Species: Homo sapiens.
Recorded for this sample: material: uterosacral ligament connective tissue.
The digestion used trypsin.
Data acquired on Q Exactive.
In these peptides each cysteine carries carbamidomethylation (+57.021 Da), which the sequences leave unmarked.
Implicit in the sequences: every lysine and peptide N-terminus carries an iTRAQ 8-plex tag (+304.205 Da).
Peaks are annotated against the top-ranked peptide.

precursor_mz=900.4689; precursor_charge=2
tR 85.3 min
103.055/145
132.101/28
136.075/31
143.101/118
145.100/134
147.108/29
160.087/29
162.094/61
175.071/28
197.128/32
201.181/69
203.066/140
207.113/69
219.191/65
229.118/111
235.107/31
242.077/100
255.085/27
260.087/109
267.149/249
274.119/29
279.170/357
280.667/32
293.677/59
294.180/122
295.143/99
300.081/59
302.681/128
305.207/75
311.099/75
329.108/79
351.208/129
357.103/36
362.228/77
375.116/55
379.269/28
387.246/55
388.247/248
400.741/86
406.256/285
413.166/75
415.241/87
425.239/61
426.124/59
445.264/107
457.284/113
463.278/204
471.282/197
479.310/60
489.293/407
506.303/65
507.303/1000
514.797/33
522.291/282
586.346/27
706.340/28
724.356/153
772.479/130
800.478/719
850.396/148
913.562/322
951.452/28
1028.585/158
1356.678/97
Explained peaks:
132.101  y1 +L
279.170  y2 +F
406.256  b1 +T
507.303  b2 +T
800.478  b5 +PPV
913.562  b6 +L
1028.585  b7 +D
489.293  b2-H2O
586.346  b3-H2O
1356.678  b11-H2O
479.310  a2
772.479  a5
175.071  int(DS-CO)
197.128  int(PV)
203.066  int(DS)
207.113  int(SF-CO)
229.118  int(LD)
235.107  int(SF)
242.077  int(SDG-H2O)
260.087  int(SDG)
267.149  int(FF-CO)
294.180  int(PPV)
295.143  int(FF)
375.116  int(DSDG)
425.239  int(PVLD)
522.291  int(PPVLD)
Rank 1: TTPPVLDSDGSFFL
Est. probability: 99%
Other candidates: none in contention
PTMs: only the fixed ones
Formula: C76[13C]7H126N17[15N]O26
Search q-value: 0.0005
Residues whose order the peaks leave open: P3-V5, S8-F12